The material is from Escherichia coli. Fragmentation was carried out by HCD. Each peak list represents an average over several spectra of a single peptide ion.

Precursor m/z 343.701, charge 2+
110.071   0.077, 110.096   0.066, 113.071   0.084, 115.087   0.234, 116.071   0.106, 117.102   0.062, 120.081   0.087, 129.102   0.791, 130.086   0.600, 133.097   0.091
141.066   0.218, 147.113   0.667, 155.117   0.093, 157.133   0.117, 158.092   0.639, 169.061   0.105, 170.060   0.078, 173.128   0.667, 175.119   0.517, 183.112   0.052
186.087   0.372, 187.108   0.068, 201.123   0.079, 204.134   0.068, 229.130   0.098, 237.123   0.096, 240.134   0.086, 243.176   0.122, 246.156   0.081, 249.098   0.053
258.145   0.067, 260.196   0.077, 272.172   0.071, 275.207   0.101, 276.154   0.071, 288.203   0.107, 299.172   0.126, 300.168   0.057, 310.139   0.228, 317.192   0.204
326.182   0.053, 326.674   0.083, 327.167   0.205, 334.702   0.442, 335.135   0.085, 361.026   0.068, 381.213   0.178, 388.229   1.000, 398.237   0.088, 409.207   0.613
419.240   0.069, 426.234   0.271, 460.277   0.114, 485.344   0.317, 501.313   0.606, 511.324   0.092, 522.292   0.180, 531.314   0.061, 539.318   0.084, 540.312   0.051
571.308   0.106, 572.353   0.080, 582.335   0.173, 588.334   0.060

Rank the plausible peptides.
- NAIAAAR	0.99

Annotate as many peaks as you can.
175.119 = y1; 246.156 = y2; 317.192 = y3; 388.229 = y4; 501.313 = y5; 572.353 = y6; 186.087 = b2; 299.172 = b3; 229.130 = y2-17; 300.168 = y3-17; 169.061 = b2-17; 158.092 = a2

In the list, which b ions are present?
b2 and b3.